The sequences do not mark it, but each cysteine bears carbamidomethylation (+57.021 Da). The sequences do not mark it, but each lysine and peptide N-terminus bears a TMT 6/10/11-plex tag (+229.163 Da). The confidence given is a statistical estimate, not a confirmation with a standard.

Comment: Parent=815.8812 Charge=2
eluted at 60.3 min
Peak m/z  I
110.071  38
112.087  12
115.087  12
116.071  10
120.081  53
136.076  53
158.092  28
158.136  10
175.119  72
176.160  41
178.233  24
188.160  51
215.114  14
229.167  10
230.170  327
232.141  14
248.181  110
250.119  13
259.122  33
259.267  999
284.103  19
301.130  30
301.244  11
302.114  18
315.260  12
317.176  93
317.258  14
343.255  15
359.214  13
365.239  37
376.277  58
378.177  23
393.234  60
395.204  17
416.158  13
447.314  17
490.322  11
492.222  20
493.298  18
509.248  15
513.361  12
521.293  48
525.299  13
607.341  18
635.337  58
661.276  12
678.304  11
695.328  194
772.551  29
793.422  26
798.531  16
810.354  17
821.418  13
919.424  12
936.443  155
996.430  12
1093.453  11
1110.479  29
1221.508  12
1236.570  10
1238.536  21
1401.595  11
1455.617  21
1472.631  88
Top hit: YQNWDWNYGR
How sure: confident, 99%
PTMs: only the fixed ones | Formula: C73[13C]4H100N19[15N]O20 | Mass error: -3.0 ppm | Matched intensity: 42% | Backbone bonds with an ion: 9 of 9 | Organism: Bacillus subtilis | Stretches of unproven order: none
Peaks accounted for: 112.087 is Imm-R-NH3, 136.076 is Imm-Y, 158.092 is y1-NH3, 175.119 is y1, 215.114 is y2-NH3, 230.170 is tag ion, 232.141 is y2, 365.239 is a1, 378.177 is y3-NH3, 393.234 is b1, 395.204 is y3, 416.158 is NWD internal, 492.222 is y4-NH3, 493.298 is a2, 509.248 is y4, 521.293 is b2, 607.341 is a3, 635.337 is b3, 678.304 is y5-NH3, 695.328 is y5, 793.422 is a4, 810.354 is y6, 821.418 is b4, 919.424 is b5-NH3, 936.443 is b5, 996.430 is y7, 1093.453 is y8-NH3, 1110.479 is y8, 1221.508 is y9-NH3, 1236.570 is b7, 1238.536 is y9

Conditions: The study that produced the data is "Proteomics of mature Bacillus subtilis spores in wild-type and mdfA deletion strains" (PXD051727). Organism of origin: Bacillus subtilis PY79. Conditions of this sample: strain: PY79; material: mature spores; extract: high pH reversed-phase peptide fraction; fraction: 5. Proteolytic enzyme: trypsin. Instrument | Orbitrap Fusion.